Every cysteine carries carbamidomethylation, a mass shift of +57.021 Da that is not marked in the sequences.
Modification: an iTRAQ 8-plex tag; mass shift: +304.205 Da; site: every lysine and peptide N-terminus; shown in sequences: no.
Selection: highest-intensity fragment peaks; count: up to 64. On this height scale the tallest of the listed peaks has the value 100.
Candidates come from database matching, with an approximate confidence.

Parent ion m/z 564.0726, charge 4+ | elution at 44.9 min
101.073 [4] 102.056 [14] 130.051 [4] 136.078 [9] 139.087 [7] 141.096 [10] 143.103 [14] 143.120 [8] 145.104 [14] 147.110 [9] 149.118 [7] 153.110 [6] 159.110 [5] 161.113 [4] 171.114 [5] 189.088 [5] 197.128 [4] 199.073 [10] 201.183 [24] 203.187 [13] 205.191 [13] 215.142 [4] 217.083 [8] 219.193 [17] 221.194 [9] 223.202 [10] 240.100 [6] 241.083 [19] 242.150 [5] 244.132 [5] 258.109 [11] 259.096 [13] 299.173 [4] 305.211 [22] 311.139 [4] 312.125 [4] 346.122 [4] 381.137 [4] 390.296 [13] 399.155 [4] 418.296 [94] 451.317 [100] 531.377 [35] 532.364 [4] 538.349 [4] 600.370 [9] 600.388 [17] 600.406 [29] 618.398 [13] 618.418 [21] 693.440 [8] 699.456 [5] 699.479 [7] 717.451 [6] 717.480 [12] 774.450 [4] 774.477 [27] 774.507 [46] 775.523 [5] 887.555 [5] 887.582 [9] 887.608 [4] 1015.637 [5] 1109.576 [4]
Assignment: IISVGLQEASEEELK (0.99)
Mods: only the fixed ones
Error: -5.0 ppm
Protein: VWFA domain-containing protein (COL6A6, A0ABI7ZNB0)
Residues: 164-178
Ion assignments: 451.317 is y1, 693.440 is y3, 418.296 is b1, 531.377 is b2, 618.418 is b3, 717.480 is b4, 774.507 is b5, 887.582 is b6, 1015.637 is b7, 600.406 is b3-H2O, 699.479 is b4-H2O, 390.296 is a1, 189.088 is internal-SE-CO, 217.083 is internal-SE, 242.150 is internal-LQ, 258.109 is internal-QE, 299.173 is internal-GLQ, 346.122 is internal-SEE, 102.056 is imm E, 305.211 is intact tag

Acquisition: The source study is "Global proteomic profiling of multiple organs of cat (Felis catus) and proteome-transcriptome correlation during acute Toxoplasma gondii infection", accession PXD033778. The specimen is from Felis catus. Sample details: time: 7 days post-infection. Protease for the digest: trypsin. The mass spectrometer was TripleTOF 5600.